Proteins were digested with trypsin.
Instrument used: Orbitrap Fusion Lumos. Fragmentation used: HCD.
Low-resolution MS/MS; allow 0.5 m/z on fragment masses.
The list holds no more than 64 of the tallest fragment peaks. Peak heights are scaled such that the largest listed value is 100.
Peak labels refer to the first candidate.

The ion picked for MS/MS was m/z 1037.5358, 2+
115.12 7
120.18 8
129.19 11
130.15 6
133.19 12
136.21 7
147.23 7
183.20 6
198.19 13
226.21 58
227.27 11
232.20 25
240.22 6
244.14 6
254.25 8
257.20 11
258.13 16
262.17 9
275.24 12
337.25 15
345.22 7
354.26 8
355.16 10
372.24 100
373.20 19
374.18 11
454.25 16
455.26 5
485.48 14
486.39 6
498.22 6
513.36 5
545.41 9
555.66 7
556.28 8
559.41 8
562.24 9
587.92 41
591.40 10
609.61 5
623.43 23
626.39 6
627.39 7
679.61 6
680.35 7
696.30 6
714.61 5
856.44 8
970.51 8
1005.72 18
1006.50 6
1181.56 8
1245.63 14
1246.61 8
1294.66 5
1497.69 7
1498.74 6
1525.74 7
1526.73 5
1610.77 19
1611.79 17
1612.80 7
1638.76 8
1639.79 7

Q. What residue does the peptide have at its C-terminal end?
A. It is lysine (K).

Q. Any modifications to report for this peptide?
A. Yes, this peptide carries oxidation on M5 and carbamidomethylation on C15.

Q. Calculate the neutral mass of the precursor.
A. First m/z − 1.00728, then × 2: 2073.057 Da.

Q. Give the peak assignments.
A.
| m/z | ion |
|---|---|
| 120.18 | immonium F |
| 129.19 | a1 or y1-H2O |
| 147.23 | y1 |
| 226.21 | a2 |
| 254.25 | b2 |
| 257.20 | y2-H2O |
| 258.13 | y2-NH3 |
| 275.24 | y2 |
| 354.26 | y3-H2O |
| 355.16 | a3 or y3-NH3 |
| 372.24 | y3 |
| 373.20 | y3 isotope |
| 454.25 | a4 |
| 485.48 | y4 |
| 486.39 | y4 isotope |
| 556.28 | y5 |
| 559.41 | b11 2+ |
| 587.92 | b12 2+ |
| 623.43 | b13 2+ |
| 856.44 | b8 |
| 970.51 | b10 |
| 1245.63 | b13 |
| 1246.61 | b13 isotope |

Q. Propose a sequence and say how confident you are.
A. RPEVM(+15.99)GGLGGFGALC(+57.02)ALPQK (99%)

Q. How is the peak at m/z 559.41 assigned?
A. m/z 559.41 represents b11 2+, namely the first 11 residues (RPEVMGGLGGF), charge 2+.

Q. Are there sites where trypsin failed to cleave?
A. Missed cleavages: none.